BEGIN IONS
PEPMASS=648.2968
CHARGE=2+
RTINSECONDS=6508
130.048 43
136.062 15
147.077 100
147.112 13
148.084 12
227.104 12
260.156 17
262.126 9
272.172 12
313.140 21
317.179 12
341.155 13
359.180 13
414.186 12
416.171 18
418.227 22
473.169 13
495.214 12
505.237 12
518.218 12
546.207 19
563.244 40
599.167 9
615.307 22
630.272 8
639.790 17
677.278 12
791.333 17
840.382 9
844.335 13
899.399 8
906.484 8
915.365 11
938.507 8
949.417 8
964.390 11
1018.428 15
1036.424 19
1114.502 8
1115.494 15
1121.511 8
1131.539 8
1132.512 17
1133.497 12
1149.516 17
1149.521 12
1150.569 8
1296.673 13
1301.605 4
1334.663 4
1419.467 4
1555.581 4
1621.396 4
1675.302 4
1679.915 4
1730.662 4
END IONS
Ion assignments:
ion	m/z
y1-NH3	130.05
y1	147.08
y2	260.16
y3	317.18
b4	416.17
y4	418.23
b5-NH3	546.21
b5	563.24
parent-NH3²⁺	639.79
b6	677.28
b7	791.33
b10-H2O	1018.43
b10	1036.42
a11	1121.51
b11-NH3	1132.51
b11	1149.52
Potential peptides:
1. TAENFNNSTGLQ | near certain, 99%
Modifications: none
Formula: C53H82N16O22
Calculated mass: 1294.5790 Da
Matched intensity: 50%
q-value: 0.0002
Order not shown by the fragments: T1-N4

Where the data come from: Sample conditions: organism: Physcomitrella patens. Protease for the digest: trypsin. MS used: TripleTOF 5600.